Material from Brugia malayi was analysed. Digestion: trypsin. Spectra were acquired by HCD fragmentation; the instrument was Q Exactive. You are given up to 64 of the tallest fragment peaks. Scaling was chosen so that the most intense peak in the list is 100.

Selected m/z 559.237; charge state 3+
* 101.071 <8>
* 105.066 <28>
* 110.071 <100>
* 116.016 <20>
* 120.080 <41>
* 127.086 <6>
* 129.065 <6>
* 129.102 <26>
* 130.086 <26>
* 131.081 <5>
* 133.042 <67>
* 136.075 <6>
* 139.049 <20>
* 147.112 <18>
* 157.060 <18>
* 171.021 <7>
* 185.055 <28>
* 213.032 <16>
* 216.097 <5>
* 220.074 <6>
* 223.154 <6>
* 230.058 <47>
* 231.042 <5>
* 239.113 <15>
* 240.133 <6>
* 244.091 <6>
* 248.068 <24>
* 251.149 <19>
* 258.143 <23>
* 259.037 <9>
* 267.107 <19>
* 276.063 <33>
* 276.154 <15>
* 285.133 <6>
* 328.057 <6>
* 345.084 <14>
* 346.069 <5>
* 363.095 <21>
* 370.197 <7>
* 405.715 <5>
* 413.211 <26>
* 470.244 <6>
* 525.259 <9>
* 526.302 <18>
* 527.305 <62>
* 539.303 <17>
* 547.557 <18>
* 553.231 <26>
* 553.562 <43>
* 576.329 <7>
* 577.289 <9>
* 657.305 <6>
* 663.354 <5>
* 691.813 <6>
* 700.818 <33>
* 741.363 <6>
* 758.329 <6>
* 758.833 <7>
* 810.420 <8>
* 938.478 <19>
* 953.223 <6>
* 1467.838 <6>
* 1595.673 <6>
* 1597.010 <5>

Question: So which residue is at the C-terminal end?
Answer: Lysine, written K.

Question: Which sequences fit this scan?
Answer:
1. C[+57.0215]DSC[+57.0215]SQGAFHLHEK (confidence 99%)

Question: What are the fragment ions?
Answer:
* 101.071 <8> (immonium Q)
* 105.066 <28> (?)
* 110.071 <100> (immonium H)
* 116.016 <20> (?)
* 120.080 <41> (immonium F)
* 127.086 <6> (?)
* 129.065 <6> (int(GA))
* 129.102 <26> (y1-H2O)
* 130.086 <26> (y1-NH3)
* 131.081 <5> (?)
* 133.042 <67> (a1)
* 136.075 <6> (?)
* 139.049 <20> (?)
* 147.112 <18> (y1)
* 157.060 <18> (?)
* 171.021 <7> (?)
* 185.055 <28> (?)
* 213.032 <16> (?)
* 216.097 <5> (int(SQ))
* 220.074 <6> (?)
* 223.154 <6> (int(HL-CO))
* 230.058 <47> (?)
* 231.042 <5> (?)
* 239.113 <15> (int(HE-CO))
* 240.133 <6> (?)
* 244.091 <6> (?)
* 248.068 <24> (a2)
* 251.149 <19> (int(HL))
* 258.143 <23> (y2-H2O)
* 259.037 <9> (?)
* 267.107 <19> (int(HE))
* 276.063 <33> (b2)
* 276.154 <15> (y2)
* 285.133 <6> (int(FH))
* 328.057 <6> (?)
* 345.084 <14> (b3-H2O)
* 346.069 <5> (?)
* 363.095 <21> (b3)
* 370.197 <7> (?)
* 405.715 <5> (y6(2+))
* 413.211 <26> (y3)
* 470.244 <6> (?)
* 525.259 <9> (y9-NH3(2+))
* 526.302 <18> (?)
* 527.305 <62> (?)
* 539.303 <17> (?)
* 547.557 <18> (?)
* 553.231 <26> (precursor-H2O(3+))
* 553.562 <43> (precursor-NH3(3+))
* 576.329 <7> (?)
* 577.289 <9> (y10(2+))
* 657.305 <6> (y11(2+))
* 663.354 <5> (y5)
* 691.813 <6> (y12-H2O(2+))
* 700.818 <33> (y12(2+))
* 741.363 <6> (?)
* 758.329 <6> (y13(2+))
* 758.833 <7> (y13(2+) 13C)
* 810.420 <8> (y6)
* 938.478 <19> (y8)
* 953.223 <6> (?)
* 1467.838 <6> (?)
* 1595.673 <6> (?)
* 1597.010 <5> (?)

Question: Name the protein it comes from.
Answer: UNC-52/Perlecan, putative (Bm8494, A0A4E9FES7), residues 406 to 419 (other genes whose proteins hold it: 1).

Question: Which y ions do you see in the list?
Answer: y1, y2, y3, y5, y6, y8, y10, y11, y12 and y13.

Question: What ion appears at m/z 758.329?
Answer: The signal at m/z 758.329 corresponds to y13(2+), namely the last 13 residues (DSCSQGAFHLHEK), charge 2+.